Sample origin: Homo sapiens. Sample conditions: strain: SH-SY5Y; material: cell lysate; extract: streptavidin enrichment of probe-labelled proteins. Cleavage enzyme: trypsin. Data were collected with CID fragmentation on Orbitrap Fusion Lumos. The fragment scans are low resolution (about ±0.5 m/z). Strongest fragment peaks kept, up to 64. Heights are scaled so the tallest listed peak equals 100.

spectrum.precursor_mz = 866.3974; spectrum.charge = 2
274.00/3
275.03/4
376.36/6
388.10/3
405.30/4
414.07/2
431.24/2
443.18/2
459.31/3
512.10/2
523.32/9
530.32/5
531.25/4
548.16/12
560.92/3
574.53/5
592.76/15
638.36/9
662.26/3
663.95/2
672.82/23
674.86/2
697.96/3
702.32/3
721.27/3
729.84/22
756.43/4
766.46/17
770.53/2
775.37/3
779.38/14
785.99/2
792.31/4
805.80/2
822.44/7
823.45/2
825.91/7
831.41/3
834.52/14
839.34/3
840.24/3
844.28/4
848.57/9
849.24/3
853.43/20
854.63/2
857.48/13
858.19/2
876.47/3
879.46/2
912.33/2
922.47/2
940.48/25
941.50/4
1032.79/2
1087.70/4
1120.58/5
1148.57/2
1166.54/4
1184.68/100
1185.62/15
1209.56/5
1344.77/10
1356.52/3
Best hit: SSVNC(cam)PFSSQDM(ox)K(tmt)
Probability: 99%
Close rivals: none
PTMs: carbamidomethylation on C5, oxidation on M12 and a TMT 6/10/11-plex tag on K13; Formula: C68[13C]4H115N18[15N]O26S2; Share of listed intensity explained: 72%; Bond coverage: 11 of 12; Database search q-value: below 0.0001; Protein: ATP-dependent RNA helicase A (DHX9, Q08211); Protein's organism: Homo sapiens; Observed mass: 1730.780 Da; Residues whose order the peaks leave open: none
Annotated peaks:
376.36 y1
388.10 b4
523.32 y2
530.32 b5-H2O
548.16 b5
592.76 y8^2+
638.36 y3
672.82 y9^2+
729.84 y10^2+
766.46 y4
775.37 b7-NH3
779.38 y11^2+
792.31 b7
853.43 y5
857.48 precursor-H2O^2+
879.46 b8
922.47 y6-H2O
940.48 y6
941.50 y6 13C
1087.70 y7
1166.54 y8-H2O
1184.68 y8
1185.62 y8 13C
1209.56 b11
1344.77 y9
1356.52 b12